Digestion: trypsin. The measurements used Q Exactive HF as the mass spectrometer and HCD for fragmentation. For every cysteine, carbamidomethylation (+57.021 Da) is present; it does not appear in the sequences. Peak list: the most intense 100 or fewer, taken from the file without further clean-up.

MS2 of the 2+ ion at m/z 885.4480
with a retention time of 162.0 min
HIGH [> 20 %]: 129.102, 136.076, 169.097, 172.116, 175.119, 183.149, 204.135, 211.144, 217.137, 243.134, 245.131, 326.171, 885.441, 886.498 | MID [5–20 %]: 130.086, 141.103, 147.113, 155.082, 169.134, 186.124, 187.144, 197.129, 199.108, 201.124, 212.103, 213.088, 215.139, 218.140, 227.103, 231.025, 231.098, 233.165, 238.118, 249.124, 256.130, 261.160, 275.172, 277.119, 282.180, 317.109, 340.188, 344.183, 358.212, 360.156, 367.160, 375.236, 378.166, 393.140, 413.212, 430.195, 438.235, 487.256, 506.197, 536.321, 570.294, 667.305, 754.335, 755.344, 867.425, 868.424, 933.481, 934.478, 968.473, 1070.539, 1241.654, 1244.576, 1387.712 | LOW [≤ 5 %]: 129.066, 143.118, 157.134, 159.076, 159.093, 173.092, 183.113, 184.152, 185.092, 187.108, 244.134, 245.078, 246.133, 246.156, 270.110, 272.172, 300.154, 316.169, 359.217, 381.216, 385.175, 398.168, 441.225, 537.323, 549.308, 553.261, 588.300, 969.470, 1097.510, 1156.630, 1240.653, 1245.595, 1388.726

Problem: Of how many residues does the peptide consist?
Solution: Its length is 16 residues.

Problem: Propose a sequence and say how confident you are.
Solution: MIAPLFETLSNDYAGK [99%]

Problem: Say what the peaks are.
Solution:
y1-H2O: 129.10
y1-NH3: 130.09
immonium Y: 136.08
y1: 147.11
y2-H2O: 186.12
y2-NH3: 187.11
y2: 204.14
a2: 217.14
a2 13C: 218.14
b2: 245.13
b2 13C: 246.13
y3: 275.17
int IAP: 282.18
b3: 316.17
int SND: 317.11
int ETL-H2O: 326.17
int ETL: 344.18
int PLF: 358.21
int PLF 13C: 359.22
int FET-H2O: 360.16
int FET: 378.17
int NDY: 393.14
int LSND: 430.20
y4: 438.24
int PLFE: 487.26
y5: 553.26
int PLFET: 588.30
y6: 667.31
y7: 754.34
y7 13C: 755.34
y8: 867.43
y8 13C: 868.42
prec 2+: 885.44
y9: 968.47
y9 13C: 969.47
y10: 1097.51
y11: 1244.58

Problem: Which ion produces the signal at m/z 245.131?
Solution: mz=245.131; ion=b2; description=the first 2 residues (MI), charge 1+

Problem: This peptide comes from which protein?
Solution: Thioredoxin H-type (TRXH, P80028), residues 42 to 57.